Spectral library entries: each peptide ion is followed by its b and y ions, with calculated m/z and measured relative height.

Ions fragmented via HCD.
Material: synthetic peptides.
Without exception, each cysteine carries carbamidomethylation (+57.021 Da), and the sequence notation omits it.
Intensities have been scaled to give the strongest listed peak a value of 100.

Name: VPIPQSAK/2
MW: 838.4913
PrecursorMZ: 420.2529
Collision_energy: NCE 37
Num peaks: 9
147.113 5 y1
197.128 13 b2
218.150 2 y2
265.650 6 y5(2+)
305.182 23 y3
433.241 5 y4
530.293 100 y5
643.377 9 y6
740.430 4 y7

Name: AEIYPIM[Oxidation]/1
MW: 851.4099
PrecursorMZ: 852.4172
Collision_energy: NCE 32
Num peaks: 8
166.053 42 y1
201.087 25 b2
279.137 17 y2
314.171 22 b3
376.190 100 y3
539.253 21 y4
574.287 3 b5
687.371 3 b6

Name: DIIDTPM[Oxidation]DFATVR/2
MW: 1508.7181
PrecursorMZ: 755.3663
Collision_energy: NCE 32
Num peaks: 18
175.119 12 y1
229.118 100 b2
274.187 4 y2
342.202 11 b3
375.235 9 y3
428.205 1 y7(2+)
446.272 11 y4
457.229 8 b4
476.731 59 y8(2+)
527.255 13 y9(2+)
558.277 6 b5
593.341 24 y5
708.367 12 y6
855.403 7 y7
952.456 54 y8
1053.503 16 y9
1168.530 29 y10
1281.614 5 y11

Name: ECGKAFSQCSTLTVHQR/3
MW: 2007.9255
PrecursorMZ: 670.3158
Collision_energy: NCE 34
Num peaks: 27
175.119 22 y1
220.622 13 y3(2+)
270.156 4 y4(2+)
290.081 12 b2
303.178 20 y2
320.680 10 y5(2+)
377.222 7 y6(2+)
427.746 3 y7(2+)
440.236 48 y3
539.305 41 y4
546.234 7 b5
551.277 5 y9(2+)
615.306 3 y10(2+)
640.353 100 y5
658.822 6 y11(2+)
693.302 6 b6
732.357 4 y12(2+)
753.437 60 y6
767.875 8 y13(2+)
780.334 5 b7
854.484 45 y7
860.433 12 y15(2+)
908.393 8 b8
941.516 51 y8
1101.547 30 y9
1316.638 6 y11
1534.743 3 y13

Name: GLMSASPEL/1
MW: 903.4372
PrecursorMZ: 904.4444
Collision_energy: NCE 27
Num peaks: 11
261.145 5 y2
302.153 3 b3
358.197 100 y3
389.185 4 b4
445.229 38 y4
460.222 6 b5
516.266 2 y5
547.254 15 b6
644.307 2 b7
734.339 3 y7
773.350 3 b8

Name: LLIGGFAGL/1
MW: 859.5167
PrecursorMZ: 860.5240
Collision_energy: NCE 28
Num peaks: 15
132.102 5 y1
189.123 11 y2
227.175 73 b2
260.160 42 y3
340.259 13 b3
397.281 13 b4
407.229 27 y4
454.302 25 b5
464.250 20 y5
521.272 67 y6
601.371 60 b6
634.356 100 y7
672.408 64 b7
729.429 33 b8
747.440 15 y8

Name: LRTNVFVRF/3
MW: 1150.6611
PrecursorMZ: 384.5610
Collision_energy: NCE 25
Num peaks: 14
166.086 5 y1
211.132 1 y3(2+)
243.145 3 b4(2+)
270.192 2 b2
284.666 10 y4(2+)
292.679 1 b5(2+)
322.187 7 y2
371.240 2 b3
421.256 82 y3
485.283 87 b4
519.796 2 y8(2+)
568.324 100 y4
584.352 34 b5
667.393 3 y5

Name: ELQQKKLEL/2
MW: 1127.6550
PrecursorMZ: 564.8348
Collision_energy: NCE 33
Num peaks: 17
132.102 15 y1
243.134 100 b2
261.145 10 y2
371.193 8 b3
374.229 4 y3
378.224 7 b6(2+)
434.766 48 b7(2+)
443.771 18 y7(2+)
499.287 41 b8(2+)
500.314 26 y8(2+)
502.324 28 y4
630.419 30 y5
755.441 24 b6
758.477 23 y6
868.525 27 b7
886.536 17 y7
997.568 4 b8

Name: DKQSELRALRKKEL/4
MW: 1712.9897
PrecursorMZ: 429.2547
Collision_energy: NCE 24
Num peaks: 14
132.102 6 y1
244.129 8 b2
372.188 3 b3
376.252 92 y9(3+)
389.239 2 y3
399.895 3 b10(3+)
448.277 24 y11(3+)
485.291 46 b12(3+)
490.963 100 y12(3+)
507.333 4 y8(2+)
528.306 20 b13(3+)
533.662 7 y13(3+)
588.262 9 b5
727.434 3 b12(2+)

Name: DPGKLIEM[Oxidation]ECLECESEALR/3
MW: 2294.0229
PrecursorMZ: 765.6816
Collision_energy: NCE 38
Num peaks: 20
175.119 52 y1
213.087 19 b2
270.108 9 b3
288.203 14 y2
359.240 29 y3
398.203 17 b4
450.728 5 b8(2+)
488.283 17 y4
511.287 15 b5
515.250 3 b9(2+)
575.315 57 y5
624.372 28 b6
704.357 40 y6
753.414 19 b7
864.388 100 y7
900.450 8 b8
993.431 74 y8
1029.492 9 b9
1106.515 32 y9
1266.545 11 y10

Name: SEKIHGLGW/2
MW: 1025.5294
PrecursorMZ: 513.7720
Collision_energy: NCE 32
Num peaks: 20
205.097 61 y1
217.082 26 b2
262.119 100 y2
326.674 12 b6(2+)
345.177 8 b3
375.203 4 y3
383.216 7 b7(2+)
405.735 19 y7(2+)
411.727 9 b8(2+)
432.224 8 y4
458.261 18 b4
470.256 8 y8(2+)
569.283 39 y5
595.320 27 b5
652.341 25 b6
682.367 17 y6
765.425 28 b7
810.462 44 y7
822.447 21 b8
939.505 3 y8

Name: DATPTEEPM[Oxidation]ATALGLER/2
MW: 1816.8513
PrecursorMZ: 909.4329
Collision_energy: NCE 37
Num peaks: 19
175.119 36 y1
187.071 46 b2
288.119 18 b3
304.162 14 y2
385.172 4 b4
417.246 7 y3
474.267 46 y4
537.784 46 y10(2+)
587.351 29 y5
658.388 46 y6
759.436 46 y7
765.877 7 y14(2+)
830.473 57 y8
977.508 11 y9
1074.561 100 y10
1203.604 18 y11
1332.646 14 y12
1433.694 7 y13
1530.747 11 y14

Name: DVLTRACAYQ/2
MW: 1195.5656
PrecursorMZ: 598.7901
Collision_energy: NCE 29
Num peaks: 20
147.076 100 y1
215.103 31 b2
310.140 45 y2
328.187 6 b3
381.177 5 y3
408.705 3 b7(2+)
429.234 2 b4
444.224 7 b8(2+)
491.742 4 y8(2+)
525.755 2 b9(2+)
541.208 2 y4
585.336 9 b5
612.245 1 y5
656.373 8 b6
768.346 8 y6
816.403 18 b7
869.393 32 y7
887.440 61 b8
982.477 38 y8
1050.504 68 b9